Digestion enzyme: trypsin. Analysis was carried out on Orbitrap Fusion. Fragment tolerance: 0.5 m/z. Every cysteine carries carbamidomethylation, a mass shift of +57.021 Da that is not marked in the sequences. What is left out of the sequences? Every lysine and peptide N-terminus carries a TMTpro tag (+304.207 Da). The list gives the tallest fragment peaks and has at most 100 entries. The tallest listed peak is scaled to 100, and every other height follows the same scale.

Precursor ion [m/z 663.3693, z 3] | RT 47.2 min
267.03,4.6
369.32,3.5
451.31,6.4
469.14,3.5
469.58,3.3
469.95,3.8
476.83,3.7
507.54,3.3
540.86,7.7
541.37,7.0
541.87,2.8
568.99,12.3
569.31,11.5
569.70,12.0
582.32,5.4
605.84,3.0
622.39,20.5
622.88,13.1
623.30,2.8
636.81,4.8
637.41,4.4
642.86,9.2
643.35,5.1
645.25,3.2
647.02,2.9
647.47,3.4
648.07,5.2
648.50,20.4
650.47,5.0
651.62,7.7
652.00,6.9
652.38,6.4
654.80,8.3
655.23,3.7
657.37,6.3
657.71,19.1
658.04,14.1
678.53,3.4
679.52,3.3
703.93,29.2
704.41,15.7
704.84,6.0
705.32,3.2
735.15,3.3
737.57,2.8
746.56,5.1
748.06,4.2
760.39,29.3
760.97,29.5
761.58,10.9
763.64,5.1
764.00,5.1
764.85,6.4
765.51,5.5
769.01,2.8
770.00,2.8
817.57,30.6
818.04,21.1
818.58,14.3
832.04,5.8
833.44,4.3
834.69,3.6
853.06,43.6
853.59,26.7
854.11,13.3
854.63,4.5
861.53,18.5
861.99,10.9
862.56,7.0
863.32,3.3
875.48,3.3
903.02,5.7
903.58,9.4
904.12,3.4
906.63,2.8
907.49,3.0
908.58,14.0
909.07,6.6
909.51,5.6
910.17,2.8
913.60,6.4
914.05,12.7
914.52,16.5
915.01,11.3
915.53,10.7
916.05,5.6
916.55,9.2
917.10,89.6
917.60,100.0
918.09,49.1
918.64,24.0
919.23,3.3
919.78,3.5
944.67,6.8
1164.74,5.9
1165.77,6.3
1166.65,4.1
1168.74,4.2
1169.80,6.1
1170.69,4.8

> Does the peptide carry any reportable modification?
No modifications to list.

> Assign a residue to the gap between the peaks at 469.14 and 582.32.
They sit 113.18 apart, and that matches leucine or isoleucine (L/I) (residue mass 113.08).

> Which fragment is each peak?
469.14 y(4) | 582.32 y(5) +L | 737.57 b(1) +K | 622.39 b(5)^2 | 703.93 b(6)^2 +Y | 760.39 b(7)^2 +L | 817.57 b(8)^2 +N | 853.06 b(9)^2 +A | 917.10 b(10)^2 +Q | 657.71 precursor-H2O^3

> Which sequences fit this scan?
KSQQYYLNAQH, probability 0.99

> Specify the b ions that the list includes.
b1, b5, b6, b7, b8, b9 and b10.

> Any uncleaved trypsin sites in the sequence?
Missed sites: 1, after K1.

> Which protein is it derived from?
Semenogelin-2 (SEMG2, Q95196), residues 81 to 91 (shared; other genes: 1).